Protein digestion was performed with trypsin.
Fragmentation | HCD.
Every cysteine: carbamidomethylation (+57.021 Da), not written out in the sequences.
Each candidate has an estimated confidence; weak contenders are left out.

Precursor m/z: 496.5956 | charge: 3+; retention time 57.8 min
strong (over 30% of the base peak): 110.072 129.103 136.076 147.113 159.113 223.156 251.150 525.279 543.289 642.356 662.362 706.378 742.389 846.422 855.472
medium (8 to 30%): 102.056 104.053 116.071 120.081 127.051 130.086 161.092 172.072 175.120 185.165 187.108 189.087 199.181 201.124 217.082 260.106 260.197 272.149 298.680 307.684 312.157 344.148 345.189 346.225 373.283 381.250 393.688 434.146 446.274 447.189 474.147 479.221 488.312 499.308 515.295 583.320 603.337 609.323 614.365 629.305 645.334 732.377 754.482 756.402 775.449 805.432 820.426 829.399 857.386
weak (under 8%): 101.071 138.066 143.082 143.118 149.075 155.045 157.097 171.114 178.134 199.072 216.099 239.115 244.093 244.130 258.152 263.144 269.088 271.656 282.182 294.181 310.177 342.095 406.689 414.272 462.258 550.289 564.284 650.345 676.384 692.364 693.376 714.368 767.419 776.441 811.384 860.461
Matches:
1. STRPTVNEDDLLK (prob. 99%)
Mods: none; Monoisotopic mass: 1486.7627 Da; Cleavages seen: 10 of 12; Observed mass: 1486.765 Da
Fragment annotation:
147.113 → y1
260.197 → y2
373.283 → y3
488.312 → y4
603.337 → y5
732.377 → y6
846.422 → y7
650.345 → y11^2+
189.087 → b2
345.189 → b3
543.289 → b5
272.149 → b5^2+
642.356 → b6
756.402 → b7
129.103 → y1-H2O
130.086 → y1-NH3
714.368 → y6-H2O
829.399 → y7-NH3
692.364 → y12-NH3^2+
525.279 → b5-H2O
263.144 → b5-H2O^2+
161.092 → a2
515.295 → a5
614.365 → a6
344.148 → int(DDL)
474.147 → int(NEDD)
102.056 → immonium E